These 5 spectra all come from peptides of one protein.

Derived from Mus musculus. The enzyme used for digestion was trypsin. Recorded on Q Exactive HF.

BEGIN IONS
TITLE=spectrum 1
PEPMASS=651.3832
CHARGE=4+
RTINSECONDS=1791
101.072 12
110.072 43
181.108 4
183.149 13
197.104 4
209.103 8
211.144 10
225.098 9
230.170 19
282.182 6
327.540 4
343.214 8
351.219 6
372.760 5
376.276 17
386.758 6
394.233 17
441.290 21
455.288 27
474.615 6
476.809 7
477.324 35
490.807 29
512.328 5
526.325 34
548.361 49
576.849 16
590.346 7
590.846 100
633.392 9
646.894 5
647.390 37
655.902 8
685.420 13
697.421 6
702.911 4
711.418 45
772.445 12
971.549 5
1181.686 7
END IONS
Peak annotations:
376.276: y1
477.324: y2
548.361: y3
685.420: y4
343.214: y4++
772.445: y5
971.549: y7
1181.686: y9
386.758: b3++
455.288: b4++
490.807: b5++
327.540: b5+++
526.325: b6++
351.219: b6+++
590.846: b7++
394.233: b7+++
647.390: b8++
711.418: b9++
474.615: b9+++
702.911: b9-NH3++
181.108: internal HA-CO
183.149: internal PL-CO
197.104: internal SH-CO
209.103: internal HA
211.144: internal PL
225.098: internal SH
282.182: internal PLA
101.072: imm(Q)
110.072: imm(H)
230.170: tag ion
Proposed peptide: [+229.1629]-K[+229.1629]GQHAAEIQPLAQSHATK[+229.1629] [high]

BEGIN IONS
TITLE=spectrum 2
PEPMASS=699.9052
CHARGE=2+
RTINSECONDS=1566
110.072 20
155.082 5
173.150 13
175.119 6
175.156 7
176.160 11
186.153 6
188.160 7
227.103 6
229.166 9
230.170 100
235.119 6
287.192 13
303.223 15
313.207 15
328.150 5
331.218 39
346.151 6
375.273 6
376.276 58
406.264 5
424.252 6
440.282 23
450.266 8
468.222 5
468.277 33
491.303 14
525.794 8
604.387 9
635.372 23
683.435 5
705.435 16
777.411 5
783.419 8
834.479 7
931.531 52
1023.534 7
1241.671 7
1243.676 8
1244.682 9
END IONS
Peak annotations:
376.276: y1
491.303: y2
604.387: y3
705.435: y4
834.479: y5
931.531: y6
331.218: b1
468.277: b2
1023.534: b7
525.794: y7-H2O++
450.266: b2-H2O
777.411: b5-H2O
303.223: a1
440.282: a2
227.103: internal PE
235.119: internal HP
328.150: internal PET
110.072: imm(H)
230.170: tag ion
Proposed peptide: [+229.1629]-THPETLDK[+229.1629] [high]

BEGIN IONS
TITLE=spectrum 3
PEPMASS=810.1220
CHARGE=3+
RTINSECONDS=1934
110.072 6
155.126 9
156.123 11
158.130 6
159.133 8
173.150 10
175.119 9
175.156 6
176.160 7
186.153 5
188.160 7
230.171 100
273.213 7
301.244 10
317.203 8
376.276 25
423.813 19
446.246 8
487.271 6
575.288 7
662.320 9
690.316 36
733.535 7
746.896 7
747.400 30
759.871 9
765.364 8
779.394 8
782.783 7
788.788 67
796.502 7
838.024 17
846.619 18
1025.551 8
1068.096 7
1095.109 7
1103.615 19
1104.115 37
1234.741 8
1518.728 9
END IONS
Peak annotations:
376.276: y1
733.535: y2
846.619: y3
423.813: y3++
1234.741: y7
796.502: y8++
317.203: b1
446.246: b2
575.288: b3
690.316: b4
1518.728: b10-CH4SO
662.320: a4
788.788: parent-CH4SO+++
230.171: tag ion
Proposed peptide: [+229.1629]-SEEDM[+15.9949]K[+229.1629]GSEDLK[+229.1629]K[+229.1629] [high]

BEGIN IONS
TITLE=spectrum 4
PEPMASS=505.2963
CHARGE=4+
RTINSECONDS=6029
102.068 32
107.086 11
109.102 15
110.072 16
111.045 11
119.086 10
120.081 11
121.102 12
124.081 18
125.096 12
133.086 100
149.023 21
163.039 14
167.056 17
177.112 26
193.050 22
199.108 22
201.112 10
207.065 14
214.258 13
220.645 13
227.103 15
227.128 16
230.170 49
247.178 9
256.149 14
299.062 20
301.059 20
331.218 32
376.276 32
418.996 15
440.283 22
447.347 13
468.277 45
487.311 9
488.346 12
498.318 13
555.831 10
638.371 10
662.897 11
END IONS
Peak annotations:
376.276: y1
638.371: y3
498.318: y4++
555.831: y5++
662.897: y7++
331.218: b1
468.277: b2
440.283: a2
110.072: imm(H)
120.081: imm(F)
230.170: tag ion
Proposed peptide: [+229.1629]-THPETLDK[+229.1629]FDK[+229.1629] [high]

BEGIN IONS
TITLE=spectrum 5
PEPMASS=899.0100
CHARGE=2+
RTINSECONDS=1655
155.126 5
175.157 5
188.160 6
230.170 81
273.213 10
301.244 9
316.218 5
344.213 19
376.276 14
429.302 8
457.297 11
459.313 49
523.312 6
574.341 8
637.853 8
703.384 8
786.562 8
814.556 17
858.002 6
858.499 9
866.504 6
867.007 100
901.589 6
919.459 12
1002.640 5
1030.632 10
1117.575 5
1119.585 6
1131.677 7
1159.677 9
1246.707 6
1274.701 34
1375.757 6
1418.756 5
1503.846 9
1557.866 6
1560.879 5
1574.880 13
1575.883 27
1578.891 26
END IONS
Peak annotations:
376.276: y1
523.312: y2
344.213: b1
457.297: b2
814.556: b3
901.589: b4
1030.632: b5
1159.677: b6
1274.701: b7
637.853: b7++
459.313: y2-CH4SO
574.341: y3-CH4SO
703.384: y4-CH4SO
919.459: y6-CH4SO
316.218: a1
429.302: a2
786.562: a3
1002.640: a5
1131.677: a6
1246.707: a7
867.007: parent-CH4SO++
230.170: tag ion
Proposed peptide: [+229.1629]-NLK[+229.1629]SEEDM[+15.9949]K[+229.1629] [high]

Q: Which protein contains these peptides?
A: Myoglobin (Mb, P04247).

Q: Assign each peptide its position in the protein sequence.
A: THPETLDK (36-43), THPETLDKFDK (36-46), NLKSEEDMK (49-57), SEEDMKGSEDLKK (52-64), KGQHAAEIQPLAQSHATK (80-97).

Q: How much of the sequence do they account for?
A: covered=45; length=154 residues; coverage=29%